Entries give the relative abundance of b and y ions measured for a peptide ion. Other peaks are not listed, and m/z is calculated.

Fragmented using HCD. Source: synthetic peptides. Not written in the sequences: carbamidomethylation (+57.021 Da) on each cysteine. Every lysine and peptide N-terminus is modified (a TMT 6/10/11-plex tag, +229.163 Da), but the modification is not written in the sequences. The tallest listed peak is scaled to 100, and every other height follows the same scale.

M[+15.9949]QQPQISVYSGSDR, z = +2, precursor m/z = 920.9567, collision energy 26
- (1208.591,100) y(11)
- (633.323,73) b(3)
- (175.119,64) y(1)
- (870.395,36) y(8)
- (377.206,26) b(1)
- (1464.735,23) b(11)
- (684.295,20) y(6)
- (971.518,18) b(6)
- (1666.794,17) b(13)
- (505.264,16) b(2)
- (1336.649,16) y(12)
- (521.231,13) y(5)
- (858.434,11) b(5)
- (983.479,11) y(9)
- (1157.619,10) b(8)
- (434.199,9) y(4)
- (783.363,8) y(7)
- (1058.550,8) b(7)
- (1111.538,4) y(10)
- (1407.714,3) b(10)
- (290.146,2) y(2)

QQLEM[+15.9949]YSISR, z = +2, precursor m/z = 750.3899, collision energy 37
- (728.414,100) b(4)
- (358.229,87) b(1)
- (175.119,82) y(1)
- (486.287,78) b(2)
- (599.371,55) b(3)
- (625.330,24) y(5)
- (262.151,18) y(2)
- (462.267,17) y(4)
- (375.235,15) y(3)
- (875.449,14) b(5)
- (1125.545,7) b(7)
- (1038.513,4) b(6)
- (772.366,3) y(6)
- (1142.551,3) y(9)
- (901.408,2) y(7)
- (1014.492,2) y(8)
- (1325.661,2) b(9)

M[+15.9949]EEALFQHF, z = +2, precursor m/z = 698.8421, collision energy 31
- (303.145,100) y(2)
- (819.412,58) b(5)
- (706.328,37) b(4)
- (1094.539,36) b(7)
- (966.480,32) b(6)
- (635.291,11) b(3)
- (616.303,8) b(8)++
- (578.272,7) y(4)
- (431.204,6) y(3)
- (377.206,4) b(1)
- (506.248,4) b(2)
- (762.393,2) y(6)
- (891.436,1) y(7)
- (1020.479,1) y(8)

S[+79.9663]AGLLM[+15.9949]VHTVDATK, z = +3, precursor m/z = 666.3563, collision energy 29
- (663.387,100) y(4)
- (863.504,70) y(6)
- (762.456,64) y(5)
- (548.361,63) y(3)
- (567.783,48) b(8)++
- (500.785,43) y(7)++
- (618.306,32) b(9)++
- (376.276,31) y(1)
- (477.323,30) y(2)
- (725.354,24) b(11)++
- (638.311,21) b(4)
- (751.395,21) b(5)
- (997.499,18) b(7)
- (898.431,16) b(6)
- (1000.562,14) y(7)
- (397.169,13) b(1)
- (667.841,11) b(10)++
- (550.319,8) y(8)++
- (760.873,8) b(12)++
- (623.837,7) y(9)++
- (680.379,5) y(10)++
- (800.950,5) y(13)++
- (525.227,4) b(3)
- (468.206,2) b(2)
- (765.432,2) y(12)++
- (1099.631,2) y(8)